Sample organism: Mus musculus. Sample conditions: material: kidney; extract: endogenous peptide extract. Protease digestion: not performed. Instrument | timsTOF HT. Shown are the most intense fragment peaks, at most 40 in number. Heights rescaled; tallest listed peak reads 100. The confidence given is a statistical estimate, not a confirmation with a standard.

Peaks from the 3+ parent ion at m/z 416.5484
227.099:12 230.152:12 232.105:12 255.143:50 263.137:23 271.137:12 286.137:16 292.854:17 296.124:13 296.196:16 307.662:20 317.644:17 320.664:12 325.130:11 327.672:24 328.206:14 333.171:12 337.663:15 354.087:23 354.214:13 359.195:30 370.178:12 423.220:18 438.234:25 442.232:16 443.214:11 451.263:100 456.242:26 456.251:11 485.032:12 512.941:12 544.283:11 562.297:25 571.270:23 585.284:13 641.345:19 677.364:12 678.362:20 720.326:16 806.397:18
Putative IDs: {"DPTKEPEPVVH": 0.99}
Modified residues: none; Chemical formula: C55H86N14O19; Explained intensity: 45%; Bonds covered: 5 of 10; Protein's organism: Mus musculus; Order not fixed by the main ion series: D1-K4, P6-E7, V10-H11
Labelled peaks:
227.099 12 ?
230.152 12 ?
232.105 12 ?
255.143 50 y(2)
263.137 23 ?
271.137 12 ?
286.137 16 b(5)++
292.854 17 ?
296.124 13 b(3)-H2O
296.196 16 internal-PVV
307.662 20 ?
317.644 17 ?
320.664 12 ?
325.130 11 ?
327.672 24 ?
328.206 14 ?
333.171 12 ?
337.663 15 ?
354.087 23 ?
354.214 13 y(3)
359.195 30 ?
370.178 12 ?
423.220 18 internal-PEPV
438.234 25 ?
442.232 16 b(4)
443.214 11 ?
451.263 100 y(4)
456.242 26 internal-PTKE
456.251 11 ?
485.032 12 ?
512.941 12 ?
544.283 11 ?
562.297 25 y(5)-H2O
571.270 23 b(5)
585.284 13 ?
641.345 19 ?
677.364 12 y(6)
678.362 20 ?
720.326 16 ?
806.397 18 y(7)